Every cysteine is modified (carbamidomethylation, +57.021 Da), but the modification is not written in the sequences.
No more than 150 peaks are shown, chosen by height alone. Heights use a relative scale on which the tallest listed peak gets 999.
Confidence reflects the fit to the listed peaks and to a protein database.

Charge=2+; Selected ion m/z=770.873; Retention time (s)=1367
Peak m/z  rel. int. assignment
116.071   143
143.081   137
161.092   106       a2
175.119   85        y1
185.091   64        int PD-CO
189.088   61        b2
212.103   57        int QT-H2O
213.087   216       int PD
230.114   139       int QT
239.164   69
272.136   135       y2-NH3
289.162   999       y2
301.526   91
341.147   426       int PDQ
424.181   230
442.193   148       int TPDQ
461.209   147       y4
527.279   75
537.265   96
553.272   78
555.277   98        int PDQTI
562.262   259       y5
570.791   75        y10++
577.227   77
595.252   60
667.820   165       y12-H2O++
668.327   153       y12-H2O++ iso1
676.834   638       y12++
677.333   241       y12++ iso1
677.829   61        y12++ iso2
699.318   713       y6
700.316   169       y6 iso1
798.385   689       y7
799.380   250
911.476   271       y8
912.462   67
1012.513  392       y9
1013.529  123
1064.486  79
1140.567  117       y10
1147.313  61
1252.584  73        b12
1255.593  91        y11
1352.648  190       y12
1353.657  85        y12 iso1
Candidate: STPDQTIVHTGDNR
Conf.: 99%
Other possibilities: none close
Mods: none
Chemical formula: C62H101N21O25
Monoisotopic mass: 1539.7277 Da
Explained intensity: 81%
Cleavages seen: 11 of 13
Neutral mass: 1539.731 Da
Stretches of unproven order: S1-T2, G11-D12

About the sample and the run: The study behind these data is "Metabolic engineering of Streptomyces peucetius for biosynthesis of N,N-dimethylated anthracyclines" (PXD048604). The sample derives from Streptomyces peucetius subsp. caesius. The sample was digested using trypsin. Spectra were recorded on Q Exactive HF using HCD fragmentation.